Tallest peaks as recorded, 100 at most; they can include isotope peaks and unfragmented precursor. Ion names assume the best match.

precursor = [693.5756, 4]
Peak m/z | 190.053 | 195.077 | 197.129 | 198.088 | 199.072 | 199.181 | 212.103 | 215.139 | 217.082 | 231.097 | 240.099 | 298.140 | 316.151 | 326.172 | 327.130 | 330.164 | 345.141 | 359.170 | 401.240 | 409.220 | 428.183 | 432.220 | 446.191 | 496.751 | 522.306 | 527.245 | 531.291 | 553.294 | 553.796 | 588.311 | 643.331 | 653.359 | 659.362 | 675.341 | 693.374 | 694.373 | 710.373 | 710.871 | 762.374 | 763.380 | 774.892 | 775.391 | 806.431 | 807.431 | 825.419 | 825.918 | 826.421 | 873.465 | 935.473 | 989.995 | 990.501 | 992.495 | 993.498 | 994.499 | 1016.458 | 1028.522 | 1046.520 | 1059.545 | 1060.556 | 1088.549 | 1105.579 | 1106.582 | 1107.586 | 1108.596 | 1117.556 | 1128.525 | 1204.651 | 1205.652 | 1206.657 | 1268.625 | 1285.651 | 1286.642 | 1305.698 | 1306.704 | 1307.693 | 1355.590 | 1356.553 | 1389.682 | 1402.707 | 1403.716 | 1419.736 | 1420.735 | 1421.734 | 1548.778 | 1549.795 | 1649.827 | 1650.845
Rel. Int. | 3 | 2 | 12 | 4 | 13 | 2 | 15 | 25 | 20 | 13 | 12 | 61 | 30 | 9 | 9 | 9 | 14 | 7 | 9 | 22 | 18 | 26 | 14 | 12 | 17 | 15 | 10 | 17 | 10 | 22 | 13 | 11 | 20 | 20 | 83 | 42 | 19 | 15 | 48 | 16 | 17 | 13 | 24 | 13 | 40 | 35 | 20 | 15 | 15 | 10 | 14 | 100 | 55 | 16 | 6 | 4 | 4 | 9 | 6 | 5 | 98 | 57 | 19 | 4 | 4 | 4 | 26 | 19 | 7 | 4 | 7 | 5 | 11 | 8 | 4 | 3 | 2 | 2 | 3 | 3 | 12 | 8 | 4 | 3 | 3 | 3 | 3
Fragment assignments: y6 at 432.220, y7 +V at 531.291, y8 +G at 588.311, y9 +S at 675.341, y10 +S at 762.374, y13 +NGL at 1046.520, y14 +A at 1117.556, y16 +PA at 1285.651, y16^2+ at 643.331, y13-18 at 1028.522, y16-17 at 1268.625, b2-18 at 240.099, b12-17 at 1356.553, y10 13C at 763.380
Top hit: EQESGFSYPNFSIPAANGLSSGVGGGGGK, probability 90%
Elemental formula: C120H179N33O43
Monoisotopic mass: 2770.2835 Da
Matched intensity: 13%
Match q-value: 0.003
Protein match: Nuclear pore complex protein Nup153 (Nup153, E9Q3G8)
Position in protein: 419-447
Organism: Mus musculus
Observed mass: 2770.273 Da
Residues the ladder does not order: E1-I13, P14-A15, N17-L19, G24-K29
Looks chimeric with: VSEITENTVLGEFHLFSR, charge 3, m/z 693.36; its peaks: b3 at 316.151, y3 at 409.220, y4 at 522.306, y5 at 659.362, y6 at 806.431, y7 at 935.473, y8 at 992.495, y9 at 1105.579, y10 at 1204.651, y11 at 1305.698, y12 at 1419.736, y13 at 1548.778, y14 at 1649.827

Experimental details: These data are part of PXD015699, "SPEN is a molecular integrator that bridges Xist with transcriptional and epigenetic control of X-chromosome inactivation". Origin (species): Mus musculus. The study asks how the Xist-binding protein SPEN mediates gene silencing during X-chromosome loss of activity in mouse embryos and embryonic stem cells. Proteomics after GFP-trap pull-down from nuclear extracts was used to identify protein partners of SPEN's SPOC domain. Sample details: material: nuclear extract; extract: GFP-trap immunoprecipitate. Digest: trypsin. Fragmentation was carried out by HCD, with Q Exactive HF-X as the instrument.